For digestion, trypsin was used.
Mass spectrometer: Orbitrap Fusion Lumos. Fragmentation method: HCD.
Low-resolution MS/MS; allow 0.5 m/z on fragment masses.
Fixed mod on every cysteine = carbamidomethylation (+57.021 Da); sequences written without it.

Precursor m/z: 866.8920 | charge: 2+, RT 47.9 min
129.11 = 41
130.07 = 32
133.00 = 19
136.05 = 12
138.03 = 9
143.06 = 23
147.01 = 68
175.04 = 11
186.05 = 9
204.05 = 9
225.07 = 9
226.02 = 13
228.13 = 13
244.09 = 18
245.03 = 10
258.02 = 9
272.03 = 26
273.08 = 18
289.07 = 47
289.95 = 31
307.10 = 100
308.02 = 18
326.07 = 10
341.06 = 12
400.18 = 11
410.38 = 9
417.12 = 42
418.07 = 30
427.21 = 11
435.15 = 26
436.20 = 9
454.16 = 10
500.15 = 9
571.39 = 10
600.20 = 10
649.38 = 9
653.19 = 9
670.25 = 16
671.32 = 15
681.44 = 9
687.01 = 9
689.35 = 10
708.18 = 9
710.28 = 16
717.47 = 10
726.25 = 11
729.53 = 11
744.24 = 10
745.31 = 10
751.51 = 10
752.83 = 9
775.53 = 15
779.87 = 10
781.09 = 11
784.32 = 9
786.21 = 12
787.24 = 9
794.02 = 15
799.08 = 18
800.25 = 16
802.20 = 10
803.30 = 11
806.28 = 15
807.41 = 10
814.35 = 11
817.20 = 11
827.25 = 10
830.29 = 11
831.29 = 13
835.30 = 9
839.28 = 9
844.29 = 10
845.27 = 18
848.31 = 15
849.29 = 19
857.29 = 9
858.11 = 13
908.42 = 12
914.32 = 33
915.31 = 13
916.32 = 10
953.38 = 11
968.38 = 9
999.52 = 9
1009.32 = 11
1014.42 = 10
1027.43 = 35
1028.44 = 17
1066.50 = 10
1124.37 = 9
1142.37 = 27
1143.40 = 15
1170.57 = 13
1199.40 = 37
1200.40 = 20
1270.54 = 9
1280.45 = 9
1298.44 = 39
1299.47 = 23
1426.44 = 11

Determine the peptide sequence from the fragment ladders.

Since the precursor at m/z 866.8920 has charge 2+, its neutral mass is 1731.769 Da.

y ions in order from the C-terminus, measured from water plus a proton (19.018):
y1 147.01: +127.99 = K/Q
y2 307.10: +160.09 = C(+57.02)
y3 435.15: +128.05 = K/Q
MH+ exceeds the last y ion by 1297.63, corresponding to a stretch of undetermined residues

For the b series, read from the N-terminus and start from a proton (1.007):
b2 226.02: +225.01 = perhaps K/Q + P (order unknown)
b3 341.06: +115.04 = D
b4 454.16: +113.10 = L/I
b6 670.25: +216.09 = perhaps D + T, or E + S (order unknown)
b8 914.32: +244.07 = perhaps D + E, or F + P, or L/I + M, or M(+15.99) + P (order unknown)
b9 1027.43: +113.11 = L/I
b10 1142.37: +114.94 = D
b11 1199.40: +57.03 = G
b12 1298.44: +99.04 = V
b13 1426.44: +128.00 = K/Q
Gap between the last b ion and the whole peptide (MH+, less water): 288.33 = perhaps C(+57.02) + K/Q (order unknown)

These steps get as far as (225.01 Da)DL(216.09 Da)(244.07 Da)LDGV(K/Q)C(K/Q), leaving the gaps open. Any L could be I.

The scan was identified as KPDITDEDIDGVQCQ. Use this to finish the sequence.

KP accounts for the 225.01 gap (calc. 225.148).
TD accounts for the 216.09 gap (calc. 216.075).
ED accounts for the 244.07 gap (calc. 244.070).
The peptide's calculated mass is 1731.762 Da.

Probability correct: 99%
Labelled peaks: 307.10 y2, 147.01 y1, 289.07 y2-H2O, 417.12 y3-H2O, 129.11 y1-H2O, 1298.44 b12, 1199.40 b11, 1027.43 b9, 914.32 b8, 1142.37 b10, 435.15 y3, 1299.47 b12 isotope, 1200.40 b11 isotope, 1028.44 b9 isotope, 670.25 b6, 1143.40 b10 isotope, 915.31 b8 isotope, 226.02 b2, 858.11 parent-H2O²⁺, 341.06 b3, 1009.32 b9-H2O, 1426.44 b13, 454.16 b4, 1280.45 b12-H2O, 653.19 b6-NH3, 1124.37 b10-H2O